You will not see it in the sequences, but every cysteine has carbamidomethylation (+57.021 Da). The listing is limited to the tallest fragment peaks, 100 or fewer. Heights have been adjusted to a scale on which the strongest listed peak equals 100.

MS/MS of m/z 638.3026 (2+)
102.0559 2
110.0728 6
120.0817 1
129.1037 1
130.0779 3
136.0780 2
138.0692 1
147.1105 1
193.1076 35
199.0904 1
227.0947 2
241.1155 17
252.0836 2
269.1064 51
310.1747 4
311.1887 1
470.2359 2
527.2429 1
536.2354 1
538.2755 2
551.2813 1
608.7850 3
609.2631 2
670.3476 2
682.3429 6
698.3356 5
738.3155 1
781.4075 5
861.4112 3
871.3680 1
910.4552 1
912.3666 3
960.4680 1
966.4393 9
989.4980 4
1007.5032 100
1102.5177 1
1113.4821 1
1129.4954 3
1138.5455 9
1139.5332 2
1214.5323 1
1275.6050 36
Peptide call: HMPEVGSVEYK
Confidence: 99%
Alternatives: -
PTMs: none; Formula: C56H86N14O18S; Theoretical neutral mass: 1274.5965 Da; Precursor mass error: -4.6 ppm; Backbone bonds with an ion: 8 of 10; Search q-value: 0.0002; Residues the ladder does not order: G6-S7, V8-E9
Labelled peaks: [(147.11, "y1"), (310.17, "y2"), (682.34, "y6"), (781.41, "y7"), (910.46, "y8"), (1007.50, "y9"), (1138.55, "y10"), (269.11, "b2"), (738.32, "b7"), (966.44, "b9"), (1129.50, "b10"), (129.10, "y1-H2O"), (989.50, "y9-H2O"), (241.12, "a2"), (1275.61, "parent"), (102.06, "imm E"), (110.07, "imm H"), (136.08, "imm Y")]

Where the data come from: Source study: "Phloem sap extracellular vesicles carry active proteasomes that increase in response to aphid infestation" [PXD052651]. The sample material stems from Cucumis melo var. momordica. Recorded for this sample: material: phloem sap extracellular vesicles. The peptides result from digestion with trypsin. Note that the instrument was TripleTOF 5600.